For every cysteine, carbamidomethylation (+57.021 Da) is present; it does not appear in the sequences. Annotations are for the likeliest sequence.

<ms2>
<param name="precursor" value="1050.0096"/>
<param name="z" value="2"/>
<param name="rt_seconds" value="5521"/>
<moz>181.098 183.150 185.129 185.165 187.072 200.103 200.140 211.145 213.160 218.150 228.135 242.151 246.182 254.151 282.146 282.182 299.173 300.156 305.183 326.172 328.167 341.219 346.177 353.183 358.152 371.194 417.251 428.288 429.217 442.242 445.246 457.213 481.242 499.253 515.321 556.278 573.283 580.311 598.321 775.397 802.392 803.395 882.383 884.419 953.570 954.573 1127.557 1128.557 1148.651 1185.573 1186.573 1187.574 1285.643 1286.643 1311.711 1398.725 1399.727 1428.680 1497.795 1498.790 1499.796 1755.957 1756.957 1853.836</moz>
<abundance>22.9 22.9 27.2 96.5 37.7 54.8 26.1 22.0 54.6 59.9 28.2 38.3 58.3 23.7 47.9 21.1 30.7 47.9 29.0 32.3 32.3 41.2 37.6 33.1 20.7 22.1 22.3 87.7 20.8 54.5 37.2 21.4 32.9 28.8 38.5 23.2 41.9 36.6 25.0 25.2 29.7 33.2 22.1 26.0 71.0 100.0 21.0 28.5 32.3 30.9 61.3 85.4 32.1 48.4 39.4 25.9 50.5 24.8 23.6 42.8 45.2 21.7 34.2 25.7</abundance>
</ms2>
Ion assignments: 185.129 b2, 246.182 y2, 884.419 y16++, 1127.557 y10, 1128.557 y10 M+1, 1428.680 b14, 1853.836 b17
Possible identities:
1. IAFGPDEEIGRGADYFDVK [0.90]
Mass error: +1.9 ppm; Share of listed intensity explained: 9%; Protein match: Peptidase T (pepT, P58794); Species: Fusobacterium nucleatum; Precursor neutral mass: 2098.005 Da; Stretches of unproven order: I1-A2, G4-I9, G10-D14, Y15-D17, V18-K19

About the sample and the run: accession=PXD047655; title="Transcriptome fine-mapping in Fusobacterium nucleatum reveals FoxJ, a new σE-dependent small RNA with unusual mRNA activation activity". Taxon: Fusobacterium nucleatum subsp. nucleatum ATCC 23726. Sample conditions: strain: ATCC 23726; material: cells; genome: NZ_CP028109.1. The proteins underwent trypsin digestion. Note that the data were acquired on Orbitrap Fusion with HCD fragmentation.